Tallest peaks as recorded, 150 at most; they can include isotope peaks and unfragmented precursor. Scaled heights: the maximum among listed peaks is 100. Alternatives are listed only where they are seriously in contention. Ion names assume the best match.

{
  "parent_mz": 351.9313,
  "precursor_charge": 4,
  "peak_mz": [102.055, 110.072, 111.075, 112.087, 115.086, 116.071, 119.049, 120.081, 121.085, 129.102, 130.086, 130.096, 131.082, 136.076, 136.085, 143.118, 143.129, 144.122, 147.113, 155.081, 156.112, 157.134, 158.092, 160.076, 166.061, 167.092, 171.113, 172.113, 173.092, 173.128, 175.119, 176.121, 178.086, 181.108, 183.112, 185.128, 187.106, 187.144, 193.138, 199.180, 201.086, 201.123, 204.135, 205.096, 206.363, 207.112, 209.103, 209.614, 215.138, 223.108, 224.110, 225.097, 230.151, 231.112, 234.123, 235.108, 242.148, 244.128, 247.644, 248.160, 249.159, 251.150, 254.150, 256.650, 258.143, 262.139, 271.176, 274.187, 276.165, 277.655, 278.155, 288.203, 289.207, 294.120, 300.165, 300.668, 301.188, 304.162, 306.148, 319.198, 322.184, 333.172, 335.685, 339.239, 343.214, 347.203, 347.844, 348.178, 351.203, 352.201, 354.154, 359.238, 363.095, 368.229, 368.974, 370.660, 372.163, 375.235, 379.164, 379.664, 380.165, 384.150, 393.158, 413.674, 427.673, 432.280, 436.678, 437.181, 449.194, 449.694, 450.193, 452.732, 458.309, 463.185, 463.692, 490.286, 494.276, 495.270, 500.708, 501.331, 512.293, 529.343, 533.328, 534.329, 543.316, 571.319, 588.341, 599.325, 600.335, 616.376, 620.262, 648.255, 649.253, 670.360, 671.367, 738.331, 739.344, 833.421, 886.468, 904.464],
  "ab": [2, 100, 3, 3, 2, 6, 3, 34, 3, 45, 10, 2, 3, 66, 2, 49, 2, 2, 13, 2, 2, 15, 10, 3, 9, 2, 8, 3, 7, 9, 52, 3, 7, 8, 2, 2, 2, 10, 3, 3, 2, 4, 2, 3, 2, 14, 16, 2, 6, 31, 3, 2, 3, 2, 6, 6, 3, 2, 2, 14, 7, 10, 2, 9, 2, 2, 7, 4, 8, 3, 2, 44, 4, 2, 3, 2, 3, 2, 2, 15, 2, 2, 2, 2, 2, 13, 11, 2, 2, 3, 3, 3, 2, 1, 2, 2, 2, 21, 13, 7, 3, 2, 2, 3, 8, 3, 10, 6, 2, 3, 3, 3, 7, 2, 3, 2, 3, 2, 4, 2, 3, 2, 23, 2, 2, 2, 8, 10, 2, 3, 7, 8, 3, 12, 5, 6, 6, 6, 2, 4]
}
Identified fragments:
mz,ion
110.072,imm. H
136.076,imm. Y
175.119,y1
288.203,y2
223.108,a2
375.235,y3
209.103,int(HA)
207.112,int(AY-CO)
670.360,y6
347.844,y9(3+)
251.150,int(LH)
158.092,y1-NH3
599.325,y5
256.650,y4(2+)
173.128,int(SL-CO)
181.108,int(HA-CO)
271.176,y2-NH3
235.108,int(AY)
833.421,y7
671.367,y6 13C
201.123,int(SL)
289.207,y2 13C
904.464,y8
512.293,y4
300.165,y5(2+)
112.087,imm. R-NH3
494.276,y4-H2O
176.121,y1 13C
111.075,imm. H 13C
452.732,y8(2+)
224.110,a2 13C
247.644,y4-H2O(2+)
183.112,int(SL-H2O)
300.668,y5(2+) 13C
225.097,int(SH)
495.270,y4-NH3
372.163,int(HAY)
348.178,y9(3+) 13C
322.184,int(LHA)
335.685,y6(2+)
Best candidate: SYLHAYASHSLR (confidence 99%)
Molecular formula: C63H93N19O18; Theoretical neutral mass: 1403.6946 Da; Precursor error: +1.1 ppm; Explained intensity: 48%; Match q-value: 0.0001; Protein: ATP-dependent RNA helicase has-1 (has-1, Q7S2N9); Protein positions: 513-524; Order taken from the database: S1-L3

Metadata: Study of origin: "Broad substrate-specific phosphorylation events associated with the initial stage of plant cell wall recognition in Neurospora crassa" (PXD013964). The sample is from Neurospora crassa. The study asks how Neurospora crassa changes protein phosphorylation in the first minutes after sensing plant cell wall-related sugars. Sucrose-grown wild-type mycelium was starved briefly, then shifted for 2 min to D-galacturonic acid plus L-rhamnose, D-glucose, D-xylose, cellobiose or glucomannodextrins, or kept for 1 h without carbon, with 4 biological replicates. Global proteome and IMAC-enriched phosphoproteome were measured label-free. Experimental condition: strain: FGSC 2489; genotype: wild type; medium: Vogel's salts, pre-grown on 2% sucrose; treatment: glucomannodextrins; dose: 2 mM; time: 2 minute. Proteins were proteolysed with trypsin. Spectra from Q Exactive.